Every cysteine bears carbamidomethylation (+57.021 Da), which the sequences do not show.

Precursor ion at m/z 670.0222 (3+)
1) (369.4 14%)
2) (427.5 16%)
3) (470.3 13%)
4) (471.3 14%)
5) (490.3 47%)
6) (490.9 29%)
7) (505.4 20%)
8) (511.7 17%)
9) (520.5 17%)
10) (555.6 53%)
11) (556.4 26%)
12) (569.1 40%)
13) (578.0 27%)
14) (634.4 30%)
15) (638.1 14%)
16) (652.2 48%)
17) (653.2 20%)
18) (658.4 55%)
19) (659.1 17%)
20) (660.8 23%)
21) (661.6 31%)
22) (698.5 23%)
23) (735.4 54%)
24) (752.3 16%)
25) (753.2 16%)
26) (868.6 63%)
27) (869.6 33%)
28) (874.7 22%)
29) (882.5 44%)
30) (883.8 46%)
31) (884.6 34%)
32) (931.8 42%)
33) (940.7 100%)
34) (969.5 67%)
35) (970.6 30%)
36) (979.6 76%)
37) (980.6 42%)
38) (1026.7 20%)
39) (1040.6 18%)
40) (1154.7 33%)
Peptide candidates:
* KIGKDQIANASFTEMLNK (prob. 99%)
Mods: none | Chemical formula: C87H146N24O28S | Precursor error: -0.6 ppm | Explained intensity: 42% | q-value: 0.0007 | Species: Staphylococcus aureus
Peaks accounted for: y4 505.4; y5 634.4; y6 735.4; y7 882.5; y8 969.5; y9 1040.6; y10 1154.7; y10^2 578.0; y16^2 883.8; y17^2 940.7; b10^2 520.5; b14^2 752.3; b16^2 874.7; b17^2 931.8; y8 isotope 970.6

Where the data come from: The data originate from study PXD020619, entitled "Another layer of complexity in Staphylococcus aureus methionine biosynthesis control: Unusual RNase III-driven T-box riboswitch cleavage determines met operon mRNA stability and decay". In terms of species, the sample is from Staphylococcus aureus subsp. aureus str. Newman. Experimental condition: strain: Newman; material: cells; medium: chemically defined medium without methionine; treatment: methionine addition after methionine deprivation; dose: 10 mM methionine. Proteolysis was carried out with trypsin. The fragment scans are low resolution (about ±0.5 m/z).